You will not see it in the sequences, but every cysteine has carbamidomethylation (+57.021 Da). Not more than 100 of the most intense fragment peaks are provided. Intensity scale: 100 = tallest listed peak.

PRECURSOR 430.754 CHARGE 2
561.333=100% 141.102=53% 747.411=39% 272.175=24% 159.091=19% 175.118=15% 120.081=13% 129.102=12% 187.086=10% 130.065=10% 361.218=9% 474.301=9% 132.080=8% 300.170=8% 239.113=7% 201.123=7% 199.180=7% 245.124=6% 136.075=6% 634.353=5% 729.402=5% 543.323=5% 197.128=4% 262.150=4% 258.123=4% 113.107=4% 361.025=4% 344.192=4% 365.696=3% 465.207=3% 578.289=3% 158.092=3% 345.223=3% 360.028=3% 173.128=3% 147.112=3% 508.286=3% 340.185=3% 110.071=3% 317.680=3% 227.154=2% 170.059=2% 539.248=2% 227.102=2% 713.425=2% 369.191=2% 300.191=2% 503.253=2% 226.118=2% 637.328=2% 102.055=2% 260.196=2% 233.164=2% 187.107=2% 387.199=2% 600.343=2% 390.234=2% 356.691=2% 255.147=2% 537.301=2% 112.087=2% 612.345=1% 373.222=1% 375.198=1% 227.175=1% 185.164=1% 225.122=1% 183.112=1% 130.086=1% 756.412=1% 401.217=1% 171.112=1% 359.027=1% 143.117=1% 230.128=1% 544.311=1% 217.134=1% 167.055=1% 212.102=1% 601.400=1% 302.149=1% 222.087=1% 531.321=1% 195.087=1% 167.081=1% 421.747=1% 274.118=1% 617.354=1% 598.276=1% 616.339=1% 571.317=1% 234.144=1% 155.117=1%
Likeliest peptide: IWSLVSR - almost certain, 99%
Explained intensity: 53%; Bonds covered: 6 of 6; Observed mass: 859.493 Da; Stretches of unproven order: none
Annotation: 112.087 is immonium R-NH3, 158.092 is y1-NH3, 159.091 is immonium W, 173.128 is SL-CO internal, 175.118 is y1, 183.112 is SL-H2O internal, 187.107 is VS internal, 201.123 is SL internal, 245.124 is y2-NH3, 262.150 is y2, 272.175 is a2, 274.118 is WS internal, 300.170 is b2, 300.191 is SLV internal, 344.192 is y3-NH3, 361.218 is y3, 365.696 is y6-NH3++, 369.191 is b3-H2O, 387.199 is b3, 421.747 is precursor-H2O++, 474.301 is y4, 543.323 is y5-H2O, 544.311 is y5-NH3, 561.333 is y5, 729.402 is y6-H2O, 747.411 is y6

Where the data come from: Derived from Actinia fragacea. Conditions of this sample: material: nematocysts; extract: SDT buffer protein extract, trypsin digest. Digestion: trypsin. Instrument | Q Exactive HF.